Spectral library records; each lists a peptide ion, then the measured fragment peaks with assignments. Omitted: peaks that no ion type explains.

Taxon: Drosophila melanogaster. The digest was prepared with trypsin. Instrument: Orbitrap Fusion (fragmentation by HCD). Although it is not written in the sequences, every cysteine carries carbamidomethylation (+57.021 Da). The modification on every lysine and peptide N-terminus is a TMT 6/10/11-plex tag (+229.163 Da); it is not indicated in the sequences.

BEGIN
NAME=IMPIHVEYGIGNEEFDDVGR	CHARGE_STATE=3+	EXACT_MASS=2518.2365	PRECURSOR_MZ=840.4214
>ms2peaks
* 110.071 <100.0> = imm H
* 120.081 <26.9> = imm F
* 136.076 <11.2> = imm Y
* 175.119 <10.8> = y(1)
* 215.114 <4.0> = y(2)-NH3
* 229.118 <6.3> = int VE
* 230.170 <31.6> = whole tag
* 315.259 <7.4> = a(1)
* 331.208 <23.7> = y(3)
* 343.255 <15.0> = b(1)
* 411.248 <29.2> = b(5) 2+
* 446.234 <6.6> = y(4)
* 460.782 <5.8> = b(6) 2+
* 461.285 <6.6> = b(6) 2+ iso1
* 474.294 <27.5> = b(2)
* 525.304 <8.5> = b(7) 2+
* 571.348 <8.5> = b(3)
* 656.436 <14.6> = a(4)
* 684.431 <67.7> = b(4)
* 708.330 <3.8> = y(6)
* 793.499 <4.7> = a(5)
* 821.491 <8.0> = b(5)
* 1137.481 <10.6> = y(10)
* 1307.586 <4.4> = y(12)
* 1308.590 <5.0> = y(12) iso1
END
Conf.: high, 99%

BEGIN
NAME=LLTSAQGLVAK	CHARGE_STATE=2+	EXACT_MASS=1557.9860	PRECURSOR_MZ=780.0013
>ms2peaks
* 230.170 <100.0> = whole tag
* 315.259 <17.7> = a(1)
* 343.253 <39.2> = b(1)
* 376.275 <38.9> = y(1)
* 447.313 <30.9> = y(2)
* 456.337 <19.8> = b(2)
* 546.380 <15.8> = y(3)
* 557.385 <18.0> = b(3)
* 644.418 <11.7> = b(4)
* 715.455 <11.8> = b(5)
* 716.487 <17.7> = y(5)
* 843.513 <13.6> = b(6)
* 900.533 <18.8> = b(7)
* 915.582 <8.4> = y(7)
* 1002.614 <10.2> = y(8)
* 1013.616 <19.0> = b(8)
* 1103.664 <14.0> = y(9)
* 1112.691 <9.0> = b(9)
* 1216.747 <13.8> = y(10)
END
Conf.: high, 99%

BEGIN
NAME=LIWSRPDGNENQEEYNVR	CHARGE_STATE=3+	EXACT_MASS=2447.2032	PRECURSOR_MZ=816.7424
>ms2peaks
* 112.087 <10.7> = imm R-NH3
* 136.076 <23.8> = imm Y
* 158.092 <9.3> = y(1)-NH3
* 159.091 <23.1> = imm W
* 175.119 <52.5> = y(1)
* 213.087 <8.9> = int PD
* 230.169 <64.3> = whole tag
* 257.160 <7.0> = y(2)-NH3
* 274.187 <8.9> = y(2)
* 315.258 <13.8> = a(1)
* 343.254 <37.7> = b(1)
* 371.204 <8.9> = y(3)-NH3
* 428.342 <5.6> = a(2)
* 443.279 <13.3> = b(5) 2+
* 456.338 <33.5> = b(2)
* 549.318 <100.0> = b(7) 2+
* 551.293 <24.2> = y(4)
* 634.852 <6.1> = b(9) 2+
* 642.417 <15.3> = b(3)
* 680.335 <16.1> = y(5)
* 699.372 <6.7> = b(10) 2+
* 729.451 <8.8> = b(4)
* 756.390 <11.7> = b(11) 2+
* 809.377 <8.9> = y(6)
* 820.423 <5.9> = b(12) 2+
* 820.924 <9.3> = b(12) 2+ iso1
* 868.523 <14.4> = b(5)-NH3
* 884.943 <7.9> = b(13) 2+
* 885.445 <9.5> = b(13) 2+ iso1
* 937.436 <5.5> = y(7)
* 949.465 <7.0> = b(14) 2+
* 949.966 <11.2> = b(14) 2+ iso1
* 1051.479 <14.7> = y(8)
* 1334.560 <6.9> = y(11)-NH3
* 1351.584 <73.1> = y(11)
* 1563.662 <8.9> = y(13)
* 1564.667 <12.4> = y(13) iso1
END
Conf.: high, 99%